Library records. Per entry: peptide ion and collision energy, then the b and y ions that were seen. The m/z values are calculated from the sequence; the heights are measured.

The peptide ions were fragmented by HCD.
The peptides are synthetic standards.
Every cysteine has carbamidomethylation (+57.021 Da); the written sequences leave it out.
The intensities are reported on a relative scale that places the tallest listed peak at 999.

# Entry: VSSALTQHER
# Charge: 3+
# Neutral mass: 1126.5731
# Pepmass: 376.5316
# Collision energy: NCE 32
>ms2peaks
mz 175.119 abund 569 y1, mz 187.108 abund 140 b2, mz 304.162 abund 160 y2, mz 335.667 abund 170 y5 2+
mz 392.209 abund 230 y6 2+, mz 427.728 abund 120 y7 2+, mz 441.220 abund 330 y3, mz 471.244 abund 120 y8 2+
mz 514.760 abund 80 y9 2+, mz 569.279 abund 400 y4, mz 670.327 abund 999 y5, mz 783.411 abund 400 y6
mz 854.448 abund 170 y7
$$$$

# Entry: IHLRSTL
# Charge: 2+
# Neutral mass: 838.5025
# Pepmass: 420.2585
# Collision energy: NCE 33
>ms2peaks
mz 132.102 abund 40 y1, mz 251.150 abund 200 b2, mz 354.711 abund 40 b6 2+, mz 363.716 abund 999 y6 2+
mz 476.283 abund 180 y4, mz 589.367 abund 709 y5, mz 708.415 abund 20 b6, mz 726.426 abund 210 y6
$$$$

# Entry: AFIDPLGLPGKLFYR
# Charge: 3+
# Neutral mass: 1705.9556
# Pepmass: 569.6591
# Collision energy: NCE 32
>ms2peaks
mz 175.119 abund 50 y1, mz 219.113 abund 370 b2, mz 332.197 abund 30 b3, mz 338.182 abund 10 y2
mz 392.229 abund 10 y6 2+, mz 440.756 abund 160 y7 2+, mz 447.224 abund 40 b4, mz 485.251 abund 50 y3
mz 525.808 abund 90 y9 2+, mz 582.350 abund 80 y10 2+, mz 598.335 abund 60 y4, mz 630.877 abund 809 y11 2+
mz 685.398 abund 30 b13 2+, mz 688.390 abund 260 y12 2+, mz 726.430 abund 20 y5, mz 744.932 abund 200 y13 2+
mz 783.451 abund 60 y6, mz 880.504 abund 999 y7, mz 993.588 abund 50 y8, mz 1050.609 abund 230 y9
mz 1163.693 abund 40 y10, mz 1260.746 abund 30 y11
$$$$

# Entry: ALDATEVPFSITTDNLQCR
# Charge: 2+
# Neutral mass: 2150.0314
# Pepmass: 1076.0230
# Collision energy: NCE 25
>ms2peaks
mz 300.155 abund 40 b3, mz 335.150 abund 30 y2, mz 371.193 abund 30 b4, mz 463.208 abund 40 y3
mz 472.240 abund 60 b5, mz 576.292 abund 10 y4, mz 601.283 abund 210 b6, mz 690.335 abund 40 y5
mz 700.351 abund 390 b7, mz 726.351 abund 70 y12 2+, mz 775.885 abund 40 y13 2+, mz 797.404 abund 10 b8
mz 805.362 abund 30 y6, mz 906.410 abund 50 y7, mz 944.472 abund 20 b9, mz 1007.457 abund 150 y8
mz 1031.504 abund 20 b10, mz 1120.542 abund 50 y9, mz 1144.589 abund 20 b11, mz 1207.574 abund 50 y10
mz 1354.642 abund 30 y11, mz 1451.695 abund 999 y12, mz 1550.763 abund 70 y13, mz 1679.806 abund 20 y14
$$$$

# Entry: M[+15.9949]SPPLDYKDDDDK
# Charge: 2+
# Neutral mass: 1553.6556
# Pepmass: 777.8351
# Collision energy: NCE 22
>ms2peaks
mz 235.075 abund 67 b2, mz 262.140 abund 133 y2, mz 660.801 abund 999 y11 2+, mz 898.379 abund 67 y7
mz 1293.530 abund 67 b11, mz 1320.595 abund 133 y11
$$$$

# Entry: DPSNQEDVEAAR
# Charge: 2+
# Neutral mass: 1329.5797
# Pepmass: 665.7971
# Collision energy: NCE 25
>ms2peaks
mz 175.119 abund 190 y1, mz 213.087 abund 360 b2, mz 246.156 abund 220 y2, mz 300.119 abund 390 b3
mz 317.193 abund 380 y3, mz 414.162 abund 350 b4, mz 446.236 abund 639 y4, mz 459.220 abund 90 y8 2+
mz 516.241 abund 120 y9 2+, mz 542.221 abund 420 b5, mz 545.304 abund 360 y5, mz 559.757 abund 220 y10 2+
mz 608.284 abund 789 y11 2+, mz 660.331 abund 769 y6, mz 671.263 abund 280 b6, mz 786.290 abund 110 b7
mz 789.374 abund 999 y7, mz 885.358 abund 130 b8, mz 917.432 abund 669 y8, mz 1014.401 abund 80 b9
mz 1031.475 abund 519 y9, mz 1085.438 abund 50 b10, mz 1118.507 abund 460 y10, mz 1156.475 abund 50 b11
$$$$

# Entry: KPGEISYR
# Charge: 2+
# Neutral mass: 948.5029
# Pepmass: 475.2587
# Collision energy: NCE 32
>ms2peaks
mz 175.119 abund 50 y1, mz 226.155 abund 60 b2, mz 338.182 abund 10 y2, mz 411.211 abund 390 y7 2+
mz 425.214 abund 60 y3, mz 538.298 abund 110 y4, mz 667.341 abund 70 y5, mz 724.362 abund 380 y6
mz 775.398 abund 10 b7, mz 821.415 abund 999 y7
$$$$